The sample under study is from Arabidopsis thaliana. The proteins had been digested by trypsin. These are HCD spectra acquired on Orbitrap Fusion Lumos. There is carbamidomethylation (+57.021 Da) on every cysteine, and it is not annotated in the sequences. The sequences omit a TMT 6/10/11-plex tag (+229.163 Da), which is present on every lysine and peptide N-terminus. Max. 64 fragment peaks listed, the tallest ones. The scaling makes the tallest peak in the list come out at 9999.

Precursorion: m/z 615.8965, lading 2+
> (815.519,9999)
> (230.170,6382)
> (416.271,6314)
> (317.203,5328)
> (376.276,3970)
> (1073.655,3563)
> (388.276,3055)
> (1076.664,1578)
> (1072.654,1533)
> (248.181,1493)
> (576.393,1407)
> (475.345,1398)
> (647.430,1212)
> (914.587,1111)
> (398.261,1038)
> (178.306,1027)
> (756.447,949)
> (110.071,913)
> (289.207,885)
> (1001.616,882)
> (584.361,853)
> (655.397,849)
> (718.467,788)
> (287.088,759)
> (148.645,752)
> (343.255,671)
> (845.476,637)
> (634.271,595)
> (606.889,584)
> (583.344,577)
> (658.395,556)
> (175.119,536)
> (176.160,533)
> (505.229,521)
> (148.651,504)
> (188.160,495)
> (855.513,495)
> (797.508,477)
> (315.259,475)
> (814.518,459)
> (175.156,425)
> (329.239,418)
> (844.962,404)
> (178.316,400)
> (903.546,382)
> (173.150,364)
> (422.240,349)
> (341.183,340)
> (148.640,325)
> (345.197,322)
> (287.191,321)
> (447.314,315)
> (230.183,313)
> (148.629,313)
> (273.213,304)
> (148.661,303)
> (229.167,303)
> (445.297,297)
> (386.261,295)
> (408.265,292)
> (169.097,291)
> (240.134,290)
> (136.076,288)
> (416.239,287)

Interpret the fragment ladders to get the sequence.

The precursor appears at m/z 615.8965 with charge 2+; its neutral mass is 1229.778 Da.

The y ladder begins at 19.018 (water plus a proton) and is read from the C-terminus:
y1 376.276: +357.258 = K(+229.16)
y2 475.345: +99.069 = V
y3 576.393: +101.048 = T
y4 647.430: +71.037 = A
y5 718.467: +71.037 = A
y6 815.519: +97.052 = P
y7 914.587: +99.068 = V
Remainder from the last y ion to MH+: 316.20 = S with the terminal +229.16

b-ion series, N-terminus onward, starting at 1.007 (a proton):
b1 317.203: +316.196 = S with the terminal +229.16
b2 416.271: +99.068 = V
b4 584.361: +168.090 = possibly A + P (order not shown)
b5 655.397: +71.036 = A
b6 756.447: +101.050 = T
b7 855.513: +99.066 = V
Spacing between the final b ion and MH+ minus water: 357.26 = K(+229.16)

The peptide matched here is SVPAATVK; its mass is calculated as 1229.775 Da.

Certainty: firm
Assigned peaks: 169.097 [PA internal], 230.170 [whole tag], 240.134 [PAA internal], 289.207 [a1], 317.203 [b1], 341.183 [PAAT internal], 376.276 [y1], 388.276 [a2], 398.261 [b2-18], 408.265 [y6^2], 416.271 [b2], 475.345 [y2], 576.393 [y3], 584.361 [b4], 606.889 [precursor-18^2], 647.430 [y4], 655.397 [b5], 718.467 [y5], 756.447 [b6], 797.508 [y6-18], 815.519 [y6], 855.513 [b7], 914.587 [y7]